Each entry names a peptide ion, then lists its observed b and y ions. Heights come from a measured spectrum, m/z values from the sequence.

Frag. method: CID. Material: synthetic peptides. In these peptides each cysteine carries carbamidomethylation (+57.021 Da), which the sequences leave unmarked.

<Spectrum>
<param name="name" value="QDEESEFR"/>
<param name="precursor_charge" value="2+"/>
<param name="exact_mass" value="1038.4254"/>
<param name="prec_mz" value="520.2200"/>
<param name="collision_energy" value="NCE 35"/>
<mz>175.119 322.187 451.230 502.178 538.262 667.305 796.347</mz>
<y>67 932 400 133 999 333 200</y>
<annotation>"y1" "y2" "y3" "b4" "y4" "y5" "y6"</annotation>
</Spectrum>

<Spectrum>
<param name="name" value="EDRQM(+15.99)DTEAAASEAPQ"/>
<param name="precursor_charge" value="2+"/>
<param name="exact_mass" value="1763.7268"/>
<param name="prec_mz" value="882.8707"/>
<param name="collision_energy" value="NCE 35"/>
<mz>315.166 444.209 531.241 602.278 617.754 661.270 673.315 676.272 725.791 744.352 761.310 791.299 809.836 873.395 892.346 974.443 1021.389 1092.426 1163.463 1234.500 1236.505 1321.532 1450.575 1521.612</mz>
<y>90 20 120 110 20 10 70 20 60 80 250 50 50 30 20 20 110 130 240 360 30 80 230 999</y>
<annotation>"y3" "y4" "y5" "y6" "b11++" "b12++" "y7" "b5" "b13++" "y8" "b14++" "b6" "b15++" "y9" "b7" "y10" "b8" "b9" "b10" "b11" "y12" "b12" "b13" "b14"</annotation>
</Spectrum>

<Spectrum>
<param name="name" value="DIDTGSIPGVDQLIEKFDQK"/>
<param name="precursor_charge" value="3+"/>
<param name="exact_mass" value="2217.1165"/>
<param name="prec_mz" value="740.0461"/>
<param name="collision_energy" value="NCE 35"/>
<mz>229.118 344.145 445.193 502.214 589.246 665.362 702.330 710.378 758.904 815.446 858.962 887.473 937.997 972.483 995.510</mz>
<y>40 30 60 20 20 10 60 10 440 100 160 400 270 20 999</y>
<annotation>"b2" "b3" "b4" "b5" "b6" "y5" "b7" "y12++" "y13++" "y14++" "y15++" "y16++" "y17++" "b18++" "y18++"</annotation>
</Spectrum>

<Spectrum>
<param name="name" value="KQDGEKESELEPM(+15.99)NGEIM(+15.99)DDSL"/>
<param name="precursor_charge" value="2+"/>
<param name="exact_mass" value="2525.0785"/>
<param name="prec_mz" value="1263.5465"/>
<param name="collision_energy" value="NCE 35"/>
<mz>372.188 558.252 596.223 686.347 709.307 815.389 902.421 909.397 965.939 984.924 1009.414 1031.464 1039.456 1096.970 1135.470 1144.548 1154.483 1156.450 1197.999 1199.499 1253.502 1273.591 1382.545 1495.629 1517.679 1631.722 1711.704 1817.786 1930.870</mz>
<y>71 36 36 71 71 71 143 36 36 71 71 250 36 392 36 428 535 36 250 500 428 999 143 71 36 107 71 71 71</y>
<annotation>"b3" "b5" "y5" "b6" "y6" "b7" "b8" "b16++" "b17++" "y17++" "y9" "b9" "b18++" "b19++" "y20++" "b10" "b20++" "y10" "b21++" "y21++" "y11" "b11" "y12" "y13" "b13" "b14" "y15" "b16" "b17"</annotation>
</Spectrum>

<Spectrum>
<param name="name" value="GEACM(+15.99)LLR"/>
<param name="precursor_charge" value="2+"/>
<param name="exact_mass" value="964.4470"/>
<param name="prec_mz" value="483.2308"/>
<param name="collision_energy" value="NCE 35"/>
<mz>175.119 187.071 258.108 274.665 288.203 354.680 390.199 401.287 418.139 454.720 548.323 565.174 678.259 708.353 779.390 791.343</mz>
<y>250 240 100 20 230 100 999 110 80 30 210 50 130 320 519 360</y>
<annotation>"y1" "b2" "b3" "y4++" "y2" "y5++" "y6++" "y3" "b4" "y7++" "y4" "b5" "b6" "y5" "y6" "b7"</annotation>
</Spectrum>

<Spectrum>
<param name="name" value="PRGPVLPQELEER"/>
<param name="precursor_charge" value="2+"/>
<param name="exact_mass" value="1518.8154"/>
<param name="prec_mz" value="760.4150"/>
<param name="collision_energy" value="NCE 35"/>
<mz>254.161 304.162 311.183 359.224 402.198 408.235 433.204 487.775 507.304 544.317 546.288 605.327 608.838 620.388 633.838 673.359 675.331 711.889 717.441 803.389 845.499 900.442 974.542 1013.526 1087.626 1112.595 1209.647 1216.668 1266.669 1345.711</mz>
<y>234 515 47 16 47 47 31 94 125 47 453 94 47 421 31 94 125 172 250 62 78 983 500 219 109 47 219 952 999 500</y>
<annotation>"b2" "y2" "b3" "b7++" "y6++" "b4" "y3" "b9++" "b5" "b10++" "y4" "y10++" "b11++" "b6" "y11++" "b12++" "y5" "y12++" "b7" "y6" "b8" "y7" "b9" "y8" "b10" "y9" "y10" "b11" "y11" "b12"</annotation>
</Spectrum>

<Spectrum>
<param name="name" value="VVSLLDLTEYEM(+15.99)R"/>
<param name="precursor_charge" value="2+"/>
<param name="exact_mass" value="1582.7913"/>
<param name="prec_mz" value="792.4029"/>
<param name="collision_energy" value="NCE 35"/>
<mz>286.176 322.154 399.260 451.197 512.344 593.276 614.260 627.371 649.818 693.334 740.455 742.869 743.303 841.503 844.351 957.435 970.546 1072.462 1133.609 1185.546 1262.651 1298.630 1385.662 1409.687</mz>
<y>10 90 50 250 200 40 759 190 30 320 350 40 679 180 999 290 220 899 170 330 70 50 160 60</y>
<annotation>"b3" "y2" "b4" "y3" "b5" "y9++" "y4" "b6" "y10++" "y11++" "b7" "y12++" "y5" "b8" "y6" "y7" "b9" "y8" "b10" "y9" "b11" "y10" "y11" "b12"</annotation>
</Spectrum>

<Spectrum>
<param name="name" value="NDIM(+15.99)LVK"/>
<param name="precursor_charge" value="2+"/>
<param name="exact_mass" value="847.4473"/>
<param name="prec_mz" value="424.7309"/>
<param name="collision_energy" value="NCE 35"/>
<mz>147.113 230.077 246.181 310.196 343.161 359.265 367.709 490.197 506.301 603.281 619.385 702.349 734.412</mz>
<y>210 380 110 30 200 120 100 50 420 80 999 300 140</y>
<annotation>"y1" "b2" "y2" "y5++" "b3" "y3" "y6++" "b4" "y4" "b5" "y5" "b6" "y6"</annotation>
</Spectrum>

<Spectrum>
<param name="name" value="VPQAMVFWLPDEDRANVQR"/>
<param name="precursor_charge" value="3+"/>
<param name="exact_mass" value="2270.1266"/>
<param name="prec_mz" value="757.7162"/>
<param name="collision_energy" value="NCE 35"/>
<mz>325.187 372.217 396.224 429.731 494.252 527.265 600.292 626.333 656.834 743.427 749.873 773.401 823.408 872.942 878.430 938.462 959.481 973.981 987.497 1038.010 1049.015 1072.565 1086.536</mz>
<y>21 64 43 64 85 128 340 149 191 128 319 43 999 723 43 638 64 850 43 659 21 85 85</y>
<annotation>"b3" "y6++" "b4" "y7++" "y8++" "b5" "y10++" "b6" "y11++" "y6" "y12++" "b7" "y13++" "y14++" "b15++" "y15++" "b8" "y16++" "y8" "y17++" "b18++" "b9" "y18++"</annotation>
</Spectrum>

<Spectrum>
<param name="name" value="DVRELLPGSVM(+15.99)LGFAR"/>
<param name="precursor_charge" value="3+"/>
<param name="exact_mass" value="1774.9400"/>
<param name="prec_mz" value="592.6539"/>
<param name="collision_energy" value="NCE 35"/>
<mz>246.156 355.686 363.711 371.204 393.224 405.221 412.237 440.748 448.737 450.246 477.247 484.264 500.246 525.774 533.798 563.330 582.316 607.316 613.330 638.858 663.858 692.369 703.379 710.365 726.414 765.903 781.430 801.421 809.434 880.489 896.466 953.487 967.521 1050.540 1066.589</mz>
<y>30 80 40 10 110 60 30 20 30 340 20 80 20 999 190 190 80 130 100 20 250 240 20 290 819 140 60 110 30 20 20 30 30 50 30</y>
<annotation>"y2" "y6++" "b6++" "b3" "y3" "y7++" "b7++" "b8++" "y8++" "y4" "y9++" "b9++" "b4" "y10++" "b10++" "y5" "y11++" "b11++" "b5" "y12++" "b12++" "b13++" "y13++" "y6" "b6" "b14++" "y14++" "b15++" "y7" "b8" "y8" "y9" "b9" "y10" "b10"</annotation>
</Spectrum>